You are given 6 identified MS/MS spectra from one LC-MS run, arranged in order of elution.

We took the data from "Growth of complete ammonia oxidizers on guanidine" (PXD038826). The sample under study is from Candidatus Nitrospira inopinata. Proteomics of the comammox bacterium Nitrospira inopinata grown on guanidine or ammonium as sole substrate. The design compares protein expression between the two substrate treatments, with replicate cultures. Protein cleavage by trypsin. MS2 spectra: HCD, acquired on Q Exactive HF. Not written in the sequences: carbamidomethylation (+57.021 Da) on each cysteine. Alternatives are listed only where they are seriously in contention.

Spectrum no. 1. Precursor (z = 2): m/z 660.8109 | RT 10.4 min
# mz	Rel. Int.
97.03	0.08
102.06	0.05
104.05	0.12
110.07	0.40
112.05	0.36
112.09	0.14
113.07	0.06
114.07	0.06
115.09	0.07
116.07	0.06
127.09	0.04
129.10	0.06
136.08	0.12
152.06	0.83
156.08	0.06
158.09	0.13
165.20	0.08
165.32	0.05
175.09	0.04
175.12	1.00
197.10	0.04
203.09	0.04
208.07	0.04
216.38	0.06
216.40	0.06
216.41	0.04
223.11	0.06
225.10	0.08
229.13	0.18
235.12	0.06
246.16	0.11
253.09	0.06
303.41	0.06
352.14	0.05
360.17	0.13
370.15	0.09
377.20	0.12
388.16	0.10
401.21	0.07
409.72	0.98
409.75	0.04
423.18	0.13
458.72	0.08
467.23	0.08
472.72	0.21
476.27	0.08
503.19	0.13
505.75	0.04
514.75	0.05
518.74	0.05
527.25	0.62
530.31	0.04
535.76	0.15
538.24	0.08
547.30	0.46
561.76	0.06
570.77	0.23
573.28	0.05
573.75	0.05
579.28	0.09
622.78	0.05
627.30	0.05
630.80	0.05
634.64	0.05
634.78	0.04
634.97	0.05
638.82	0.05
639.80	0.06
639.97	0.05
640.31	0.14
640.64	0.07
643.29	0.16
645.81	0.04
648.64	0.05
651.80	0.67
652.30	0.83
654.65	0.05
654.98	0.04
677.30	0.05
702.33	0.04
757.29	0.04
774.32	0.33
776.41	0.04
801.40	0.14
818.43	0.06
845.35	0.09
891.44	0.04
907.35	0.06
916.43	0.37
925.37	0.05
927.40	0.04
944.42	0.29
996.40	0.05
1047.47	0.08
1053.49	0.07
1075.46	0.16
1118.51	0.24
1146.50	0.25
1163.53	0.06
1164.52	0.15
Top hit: YSHDRDAVMAR
Confidence: confident
Assigned peaks: 104.05 -> Imm-M | 110.07 -> Imm-H | 112.09 -> Imm-R-17 | 136.08 -> Imm-Y | 158.09 -> y1-17 | 175.09 -> int(MA-28) | 175.12 -> y1 | 197.10 -> int(SH-28) | 203.09 -> int(MA) | 223.11 -> a2 | 225.10 -> int(SH) | 229.13 -> y2-17 | 246.16 -> y2 | 253.09 -> int(HD) | 360.17 -> a3 | 370.15 -> b3-18 | 377.20 -> y3 | 388.16 -> b3 | 401.21 -> y7-17(2+) | 409.72 -> y7(2+) | 423.18 -> b7(2+) | 458.72 -> y8-17(2+) | 467.23 -> y8(2+) | 472.72 -> b8(2+) | 476.27 -> y4 | 503.19 -> b4 | 527.25 -> y9-17(2+) | 535.76 -> y9(2+) | 538.24 -> b9(2+) | 547.30 -> y5 | 570.77 -> y10-17(2+) | 573.75 -> b10(2+) | 579.28 -> y10(2+) | 651.80 -> p-18(2+) | 652.30 -> p-17(2+) | 757.29 -> b6-17 | 774.32 -> b6 | 801.40 -> y7-17 | 818.43 -> y7 | 845.35 -> b7 | 916.43 -> y8-17 | 927.40 -> b8-17 | 944.42 -> b8 | 1047.47 -> a9 | 1053.49 -> y9-17 | 1075.46 -> b9 | 1118.51 -> a10 | 1146.50 -> b10

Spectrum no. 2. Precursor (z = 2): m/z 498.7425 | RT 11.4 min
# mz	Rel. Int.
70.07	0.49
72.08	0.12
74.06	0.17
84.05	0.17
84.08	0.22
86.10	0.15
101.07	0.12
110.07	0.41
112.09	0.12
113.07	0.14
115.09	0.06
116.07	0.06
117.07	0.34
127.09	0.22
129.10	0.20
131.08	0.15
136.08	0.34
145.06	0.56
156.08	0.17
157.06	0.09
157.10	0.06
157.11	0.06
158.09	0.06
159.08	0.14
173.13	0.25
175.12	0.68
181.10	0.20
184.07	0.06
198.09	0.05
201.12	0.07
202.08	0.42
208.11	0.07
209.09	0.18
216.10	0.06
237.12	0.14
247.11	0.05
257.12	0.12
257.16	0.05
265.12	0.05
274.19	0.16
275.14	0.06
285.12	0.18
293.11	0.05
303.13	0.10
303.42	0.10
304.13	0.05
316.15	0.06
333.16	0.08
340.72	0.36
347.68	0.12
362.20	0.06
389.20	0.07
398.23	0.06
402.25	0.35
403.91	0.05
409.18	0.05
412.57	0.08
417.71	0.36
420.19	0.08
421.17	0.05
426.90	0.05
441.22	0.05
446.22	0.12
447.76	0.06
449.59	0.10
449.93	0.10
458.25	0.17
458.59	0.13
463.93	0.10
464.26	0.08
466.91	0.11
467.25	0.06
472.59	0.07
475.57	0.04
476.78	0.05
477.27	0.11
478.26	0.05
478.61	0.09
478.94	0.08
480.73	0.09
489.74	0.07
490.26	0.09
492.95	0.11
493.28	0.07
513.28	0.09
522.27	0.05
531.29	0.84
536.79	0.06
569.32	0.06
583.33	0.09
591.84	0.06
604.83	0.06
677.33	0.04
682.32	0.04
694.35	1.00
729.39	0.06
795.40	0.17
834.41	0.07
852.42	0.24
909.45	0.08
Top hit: SGGTYEQVR
Confidence: confident
Assigned peaks: 72.08 -> Imm-V | 74.06 -> Imm-T | 84.05 -> Imm-E-18 | 101.07 -> Imm-Q | 112.09 -> Imm-R-17 | 117.07 -> a2 | 131.08 -> int(GT-28) | 136.08 -> Imm-Y | 145.06 -> b2 | 157.11 -> y1-18 | 158.09 -> y1-17 | 159.08 -> int(GT) | 175.12 -> y1 | 184.07 -> b3-18 | 198.09 -> int(GGT-18) | 202.08 -> b3 | 216.10 -> int(GGT) | 237.12 -> int(TY-28) | 247.11 -> int(TY-18) | 257.16 -> y2-17 | 265.12 -> int(TY) | 274.19 -> y2 | 275.14 -> a4 | 285.12 -> b4-18 | 293.11 -> int(YE) | 303.13 -> b4 | 347.68 -> y5(2+) | 389.20 -> y6-18(2+) | 402.25 -> y3 | 417.71 -> y7-18(2+) | 421.17 -> int(YEQ) | 446.22 -> y8-18(2+) | 489.74 -> p-18(2+) | 513.28 -> y4-18 | 531.29 -> y4 | 677.33 -> y5-17 | 694.35 -> y5 | 795.40 -> y6 | 834.41 -> y7-18 | 852.42 -> y7 | 909.45 -> y8

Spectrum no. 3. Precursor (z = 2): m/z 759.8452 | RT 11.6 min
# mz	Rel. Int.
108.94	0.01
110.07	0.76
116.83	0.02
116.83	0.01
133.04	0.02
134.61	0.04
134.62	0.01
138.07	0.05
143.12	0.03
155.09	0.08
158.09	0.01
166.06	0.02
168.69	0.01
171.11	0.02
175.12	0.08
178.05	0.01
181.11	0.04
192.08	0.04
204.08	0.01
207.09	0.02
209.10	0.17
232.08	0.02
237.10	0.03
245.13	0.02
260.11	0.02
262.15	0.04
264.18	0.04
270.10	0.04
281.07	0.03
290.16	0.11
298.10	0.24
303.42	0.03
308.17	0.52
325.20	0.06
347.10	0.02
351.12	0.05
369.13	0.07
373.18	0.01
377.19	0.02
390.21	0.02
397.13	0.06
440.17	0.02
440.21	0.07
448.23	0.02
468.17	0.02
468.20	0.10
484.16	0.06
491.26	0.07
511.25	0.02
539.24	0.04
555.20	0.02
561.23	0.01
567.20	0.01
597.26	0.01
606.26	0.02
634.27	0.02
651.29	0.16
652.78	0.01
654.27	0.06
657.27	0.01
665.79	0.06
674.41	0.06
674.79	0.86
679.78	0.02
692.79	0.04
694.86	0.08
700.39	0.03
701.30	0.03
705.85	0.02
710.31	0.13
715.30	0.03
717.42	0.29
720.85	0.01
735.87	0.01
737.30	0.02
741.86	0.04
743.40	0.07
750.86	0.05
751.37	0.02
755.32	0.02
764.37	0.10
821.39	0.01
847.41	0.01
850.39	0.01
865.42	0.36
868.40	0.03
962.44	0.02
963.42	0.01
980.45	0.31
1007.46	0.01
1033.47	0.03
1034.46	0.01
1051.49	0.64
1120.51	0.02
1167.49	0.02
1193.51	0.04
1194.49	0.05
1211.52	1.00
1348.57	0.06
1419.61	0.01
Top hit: VAHCADTLCTQSR
Confidence: confident
Assigned peaks: 110.07 -> Imm-H | 133.04 -> Imm-C(cam) | 143.12 -> a2 | 158.09 -> y1-17 | 171.11 -> b2 | 175.12 -> y1 | 181.11 -> int(AH-28) | 204.08 -> int(CA-28) | 209.10 -> int(AH) | 232.08 -> int(CA) | 245.13 -> y2-17 | 262.15 -> y2 | 270.10 -> int(HC-28) | 290.16 -> b3-18 | 298.10 -> int(HC) | 308.17 -> b3 | 347.10 -> int(CAD) | 369.13 -> int(AHC) | 373.18 -> y3-17 | 390.21 -> y3 | 440.17 -> int(AHCA) | 440.21 -> a4 | 468.20 -> b4 | 484.16 -> int(HCAD) | 491.26 -> y4 | 511.25 -> a5 | 539.24 -> b5 | 597.26 -> y10-18(2+) | 606.26 -> y10(2+) | 634.27 -> y5-17 | 651.29 -> y5 | 654.27 -> b6 | 665.79 -> y11-18(2+) | 674.79 -> y11(2+) | 701.30 -> y12-18(2+) | 710.31 -> y12(2+) | 737.30 -> b7-18 | 755.32 -> b7 | 764.37 -> y6 | 847.41 -> y7-18 | 850.39 -> b8-18 | 865.42 -> y7 | 868.40 -> b8 | 962.44 -> y8-18 | 963.42 -> y8-17 | 980.45 -> y8 | 1033.47 -> y9-18 | 1034.46 -> y9-17 | 1051.49 -> y9 | 1193.51 -> y10-18 | 1194.49 -> y10-17 | 1211.52 -> y10 | 1348.57 -> y11 | 1419.61 -> y12

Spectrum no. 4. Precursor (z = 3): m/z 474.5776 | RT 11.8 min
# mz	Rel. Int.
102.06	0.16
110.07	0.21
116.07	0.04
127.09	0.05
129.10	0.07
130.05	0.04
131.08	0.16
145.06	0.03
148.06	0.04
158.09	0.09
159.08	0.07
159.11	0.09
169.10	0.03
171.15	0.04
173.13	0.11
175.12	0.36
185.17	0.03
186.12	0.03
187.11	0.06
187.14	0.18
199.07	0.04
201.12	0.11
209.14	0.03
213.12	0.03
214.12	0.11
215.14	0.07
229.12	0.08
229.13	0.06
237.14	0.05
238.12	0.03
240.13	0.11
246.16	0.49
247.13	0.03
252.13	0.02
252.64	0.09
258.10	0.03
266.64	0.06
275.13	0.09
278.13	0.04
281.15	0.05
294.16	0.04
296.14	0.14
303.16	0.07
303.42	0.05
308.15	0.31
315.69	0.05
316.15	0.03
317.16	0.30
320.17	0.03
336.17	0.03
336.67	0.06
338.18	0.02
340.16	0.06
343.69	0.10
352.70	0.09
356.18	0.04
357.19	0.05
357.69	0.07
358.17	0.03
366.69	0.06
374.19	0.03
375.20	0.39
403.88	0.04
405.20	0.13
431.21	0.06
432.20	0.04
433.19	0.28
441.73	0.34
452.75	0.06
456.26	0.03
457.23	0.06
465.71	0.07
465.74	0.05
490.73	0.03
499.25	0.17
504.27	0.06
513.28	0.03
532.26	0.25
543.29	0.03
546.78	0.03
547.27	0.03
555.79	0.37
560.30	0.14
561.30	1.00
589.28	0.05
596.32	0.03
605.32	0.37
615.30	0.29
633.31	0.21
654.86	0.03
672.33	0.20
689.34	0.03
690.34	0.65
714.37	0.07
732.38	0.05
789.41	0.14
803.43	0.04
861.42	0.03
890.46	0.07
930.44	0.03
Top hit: SAHHVTVESVEAR
Confidence: confident
Assigned peaks: 102.06 -> Imm-E | 110.07 -> Imm-H | 131.08 -> a2 | 158.09 -> y1-17 | 159.08 -> b2 | 159.11 -> int(SV-28) | 169.10 -> int(SV-18) | 173.13 -> int(VT-28) | 175.12 -> y1 | 187.11 -> int(SV) | 201.12 -> int(VT) | 209.14 -> int(HV-28) | 229.12 -> int(VE) | 229.13 -> y2-17 | 237.14 -> int(HV) | 246.16 -> y2 | 247.13 -> int(HH-28) | 266.64 -> b5(2+) | 275.13 -> int(HH) | 278.13 -> b3-18 | 281.15 -> y5(2+) | 296.14 -> b3 | 308.15 -> b6-18(2+) | 316.15 -> int(VES) | 317.16 -> b6(2+) | 320.17 -> int(HVT-18) | 336.67 -> y6-18(2+) | 338.18 -> int(HVT) | 357.19 -> y3-18 | 357.69 -> b7-18(2+) | 358.17 -> y3-17 | 366.69 -> b7(2+) | 374.19 -> int(HHV) | 375.20 -> y3 | 405.20 -> a4 | 431.21 -> b8(2+) | 433.19 -> b4 | 456.26 -> y4-18 | 504.27 -> a5 | 532.26 -> b5 | 543.29 -> y5-18 | 561.30 -> y5 | 605.32 -> a6 | 615.30 -> b6-18 | 633.31 -> b6 | 672.33 -> y6-18 | 690.34 -> y6 | 714.37 -> b7-18 | 732.38 -> b7 | 789.41 -> y7 | 861.42 -> b8 | 890.46 -> y8 | 930.44 -> b9-18

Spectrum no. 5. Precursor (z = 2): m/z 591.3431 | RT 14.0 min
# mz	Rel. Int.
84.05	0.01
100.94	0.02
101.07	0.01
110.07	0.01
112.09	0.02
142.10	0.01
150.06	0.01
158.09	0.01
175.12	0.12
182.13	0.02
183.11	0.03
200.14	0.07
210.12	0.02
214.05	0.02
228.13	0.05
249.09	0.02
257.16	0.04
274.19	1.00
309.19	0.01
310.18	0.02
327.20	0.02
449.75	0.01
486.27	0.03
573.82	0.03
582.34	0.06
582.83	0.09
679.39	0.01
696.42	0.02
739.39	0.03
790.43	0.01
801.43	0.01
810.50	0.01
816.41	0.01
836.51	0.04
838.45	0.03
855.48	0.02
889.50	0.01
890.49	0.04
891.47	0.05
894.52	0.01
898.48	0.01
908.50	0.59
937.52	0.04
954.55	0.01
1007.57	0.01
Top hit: QVVVNRPDVR
Confidence: confident
Assigned peaks: 84.05 -> Imm-Q-17 | 101.07 -> a1 | 112.09 -> Imm-R-17 | 158.09 -> y1-17 | 175.12 -> y1 | 200.14 -> a2 | 210.12 -> b2-18 | 228.13 -> b2 | 257.16 -> y2-17 | 274.19 -> y2 | 309.19 -> b3-18 | 310.18 -> b3-17 | 327.20 -> b3 | 486.27 -> y4 | 582.34 -> p-18(2+) | 582.83 -> p-17(2+) | 679.39 -> b6-17 | 696.42 -> b6 | 739.39 -> y6-17 | 838.45 -> y7-17 | 855.48 -> y7 | 890.49 -> b8-18 | 891.47 -> b8-17 | 908.50 -> b8 | 937.52 -> y8-17 | 954.55 -> y8 | 1007.57 -> b9

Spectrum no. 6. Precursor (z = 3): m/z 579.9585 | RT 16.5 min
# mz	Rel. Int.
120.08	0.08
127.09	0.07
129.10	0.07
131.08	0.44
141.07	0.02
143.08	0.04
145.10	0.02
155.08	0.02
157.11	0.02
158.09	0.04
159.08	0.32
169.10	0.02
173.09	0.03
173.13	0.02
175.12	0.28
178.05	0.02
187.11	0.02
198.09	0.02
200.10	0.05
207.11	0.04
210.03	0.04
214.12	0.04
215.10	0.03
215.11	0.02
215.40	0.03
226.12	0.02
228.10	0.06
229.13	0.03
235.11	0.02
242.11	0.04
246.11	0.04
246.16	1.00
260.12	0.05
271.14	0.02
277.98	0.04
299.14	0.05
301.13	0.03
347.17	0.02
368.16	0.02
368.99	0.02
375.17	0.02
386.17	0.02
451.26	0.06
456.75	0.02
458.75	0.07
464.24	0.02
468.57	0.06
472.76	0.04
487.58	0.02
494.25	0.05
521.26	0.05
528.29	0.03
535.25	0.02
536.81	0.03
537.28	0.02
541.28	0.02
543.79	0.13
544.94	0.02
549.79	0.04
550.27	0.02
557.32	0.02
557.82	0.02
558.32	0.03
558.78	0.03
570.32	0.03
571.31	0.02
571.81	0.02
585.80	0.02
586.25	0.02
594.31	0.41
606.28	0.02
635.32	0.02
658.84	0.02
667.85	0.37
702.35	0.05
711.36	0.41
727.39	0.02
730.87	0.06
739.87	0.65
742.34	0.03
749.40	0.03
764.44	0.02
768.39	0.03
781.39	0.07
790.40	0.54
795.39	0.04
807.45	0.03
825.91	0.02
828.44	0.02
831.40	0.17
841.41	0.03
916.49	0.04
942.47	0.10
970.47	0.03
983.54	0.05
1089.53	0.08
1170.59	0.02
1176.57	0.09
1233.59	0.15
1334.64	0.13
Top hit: SATGSFTVRPQASSDAR
Confidence: confident
Assigned peaks: 120.08 -> Imm-F | 131.08 -> a2 | 141.07 -> b2-18 | 145.10 -> int(AT-28) | 155.08 -> int(AT-18) | 157.11 -> y1-18 | 158.09 -> y1-17 | 159.08 -> b2 | 173.09 -> int(AT) | 175.12 -> y1 | 200.10 -> int(QA) | 207.11 -> int(SF-28) | 226.12 -> int(PQ) | 228.10 -> int(TGS-18) | 229.13 -> y2-17 | 235.11 -> int(SF) | 242.11 -> b3-18 | 246.11 -> int(TGS) | 246.16 -> y2 | 260.12 -> b3 | 299.14 -> b4-18 | 386.17 -> b5-18 | 494.25 -> y9(2+) | 535.25 -> y5 | 543.79 -> y10(2+) | 585.80 -> y11-17(2+) | 586.25 -> int(PQASSD) | 594.31 -> y11(2+) | 606.28 -> y6 | 658.84 -> y12-18(2+) | 667.85 -> y12(2+) | 702.35 -> y13-18(2+) | 711.36 -> y13(2+) | 730.87 -> y14-18(2+) | 739.87 -> y14(2+) | 781.39 -> y15-18(2+) | 790.40 -> y15(2+) | 825.91 -> y16(2+) | 831.40 -> y8 | 970.47 -> y9-17 | 1170.59 -> y11-17